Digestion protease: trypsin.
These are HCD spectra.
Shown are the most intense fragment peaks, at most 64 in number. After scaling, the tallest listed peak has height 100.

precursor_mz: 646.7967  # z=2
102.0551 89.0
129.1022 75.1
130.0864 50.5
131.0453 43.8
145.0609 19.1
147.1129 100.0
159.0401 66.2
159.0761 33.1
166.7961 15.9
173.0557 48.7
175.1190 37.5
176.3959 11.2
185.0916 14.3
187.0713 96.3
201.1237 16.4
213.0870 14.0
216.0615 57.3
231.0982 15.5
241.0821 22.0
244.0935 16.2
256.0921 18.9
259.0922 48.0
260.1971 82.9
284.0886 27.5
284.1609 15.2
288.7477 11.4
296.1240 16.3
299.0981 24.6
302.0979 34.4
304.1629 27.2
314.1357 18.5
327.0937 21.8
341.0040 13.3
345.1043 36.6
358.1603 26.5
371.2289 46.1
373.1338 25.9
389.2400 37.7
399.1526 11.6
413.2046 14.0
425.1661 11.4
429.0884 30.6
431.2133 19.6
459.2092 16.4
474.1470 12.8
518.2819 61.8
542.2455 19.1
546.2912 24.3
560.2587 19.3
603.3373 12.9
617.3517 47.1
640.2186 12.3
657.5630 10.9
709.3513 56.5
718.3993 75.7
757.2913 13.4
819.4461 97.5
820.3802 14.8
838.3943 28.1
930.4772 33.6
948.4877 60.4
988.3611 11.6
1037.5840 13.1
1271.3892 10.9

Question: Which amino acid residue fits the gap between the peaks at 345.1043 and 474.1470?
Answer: Gap 129.0427: glutamate (E), residue mass 129.0426.

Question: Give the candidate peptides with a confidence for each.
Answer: {"(carb)-DGEETTVEEIK": 0.99}

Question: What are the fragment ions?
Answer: 102.0551 imm. E; 129.1022 y1-H2O; 130.0864 y1-NH3; 131.0453 a1; 147.1129 y1; 159.0401 b1; 159.0761 int GE-CO; 187.0713 int GE; 201.1237 int TV; 213.0870 int ET-H2O; 216.0615 b2; 231.0982 int ET; 241.0821 int EE-H2O; 259.0922 int EE; 260.1971 y2; 327.0937 b3-H2O; 345.1043 b3; 358.1603 int VEE; 371.2289 y3-H2O; 389.2400 y3; 431.2133 int ETTV; 459.2092 int TVEE; 474.1470 b4; 518.2819 y4; 617.3517 y5; 718.3993 y6; 819.4461 y7; 930.4772 y8-H2O; 948.4877 y8

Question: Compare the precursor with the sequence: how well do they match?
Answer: The m/z calculates to 646.7963, so the error is +0.7 ppm.

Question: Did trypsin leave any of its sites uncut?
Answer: The peptide contains none.

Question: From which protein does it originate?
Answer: Medium-chain acyl-CoA ligase ACSF2, mitochondrial (ACSF2, Q96CM8), residues 560 to 570.